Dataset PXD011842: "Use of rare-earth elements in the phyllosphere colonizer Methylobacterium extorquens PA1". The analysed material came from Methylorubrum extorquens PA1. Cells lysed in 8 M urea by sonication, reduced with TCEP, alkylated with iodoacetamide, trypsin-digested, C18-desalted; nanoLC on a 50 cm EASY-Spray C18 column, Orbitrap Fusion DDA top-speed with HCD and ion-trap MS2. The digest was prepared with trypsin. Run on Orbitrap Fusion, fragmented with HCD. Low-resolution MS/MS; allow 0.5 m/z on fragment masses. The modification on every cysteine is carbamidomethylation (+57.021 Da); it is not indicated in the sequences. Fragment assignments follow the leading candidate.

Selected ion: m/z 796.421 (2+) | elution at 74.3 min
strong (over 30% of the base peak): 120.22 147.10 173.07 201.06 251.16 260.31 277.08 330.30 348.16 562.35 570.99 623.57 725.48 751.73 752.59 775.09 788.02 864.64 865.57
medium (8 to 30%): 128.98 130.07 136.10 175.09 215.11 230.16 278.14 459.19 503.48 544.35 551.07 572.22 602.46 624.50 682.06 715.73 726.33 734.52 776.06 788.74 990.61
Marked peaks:
y(1)	147.10
y(2)	260.31
y(4)	503.48
y(5)	602.46
y(6)	715.73
y(9)++	551.07
y(11)++	682.06
y(12)++	725.48
b(2)	230.16
b(8)	990.61
imm. F	120.22
Top candidate: [Carbamyl]-VSFDEQKLVENIK
ID confidence: 80%
Neutral mass: 1590.827 Da